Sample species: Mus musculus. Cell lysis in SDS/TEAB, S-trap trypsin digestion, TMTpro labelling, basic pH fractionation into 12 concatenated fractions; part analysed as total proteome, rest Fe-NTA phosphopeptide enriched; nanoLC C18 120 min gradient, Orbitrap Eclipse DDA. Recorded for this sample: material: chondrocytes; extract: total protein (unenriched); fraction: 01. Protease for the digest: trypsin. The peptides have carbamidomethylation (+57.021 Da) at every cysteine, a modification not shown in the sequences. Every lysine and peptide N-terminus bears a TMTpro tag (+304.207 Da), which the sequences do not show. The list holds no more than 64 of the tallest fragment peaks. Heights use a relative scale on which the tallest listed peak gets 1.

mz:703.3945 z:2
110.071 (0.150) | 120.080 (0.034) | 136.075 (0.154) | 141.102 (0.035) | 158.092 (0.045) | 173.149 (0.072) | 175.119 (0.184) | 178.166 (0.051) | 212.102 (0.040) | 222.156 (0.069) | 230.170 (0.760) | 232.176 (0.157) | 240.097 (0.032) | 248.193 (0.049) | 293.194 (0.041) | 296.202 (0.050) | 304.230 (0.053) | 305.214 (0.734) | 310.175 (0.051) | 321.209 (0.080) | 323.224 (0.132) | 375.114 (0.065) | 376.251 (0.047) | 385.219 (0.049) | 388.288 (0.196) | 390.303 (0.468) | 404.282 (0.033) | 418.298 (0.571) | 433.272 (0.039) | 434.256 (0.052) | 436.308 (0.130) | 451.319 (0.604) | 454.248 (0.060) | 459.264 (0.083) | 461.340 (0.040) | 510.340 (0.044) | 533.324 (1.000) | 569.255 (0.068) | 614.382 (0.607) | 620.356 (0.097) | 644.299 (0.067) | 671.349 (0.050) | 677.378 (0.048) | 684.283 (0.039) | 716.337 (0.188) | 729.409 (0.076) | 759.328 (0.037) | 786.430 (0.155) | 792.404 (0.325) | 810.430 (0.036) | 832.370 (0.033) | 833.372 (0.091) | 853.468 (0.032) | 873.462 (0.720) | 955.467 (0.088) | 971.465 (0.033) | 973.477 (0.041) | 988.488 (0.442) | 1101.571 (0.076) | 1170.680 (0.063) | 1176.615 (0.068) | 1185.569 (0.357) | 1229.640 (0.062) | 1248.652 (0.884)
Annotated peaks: 136.075 (immonium Y) | 305.214 (tag ion) | 375.114 (N(+0.98)SGD internal) | 390.303 (a1) | 418.298 (b1) | 451.319 (y1) | 533.324 (b2) | 614.382 (y2) | 620.356 (b3) | 677.378 (b4) | 729.409 (y3) | 786.430 (y4) | 792.404 (b5) | 873.462 (y5) | 955.467 (b6) | 971.465 (y6-NH3) | 988.488 (y6)
Matches:
  LN(+0.98)SGDYK - very strong
Modified residues: deamidation on N2
Theoretical neutral mass: 1404.7746 Da
Error: -0.1 ppm
Protein match: Staphylococcal nuclease domain-containing protein 1 (Snd1, Q78PY7)
Taxon: Mus musculus
Observed mass: 1404.774 Da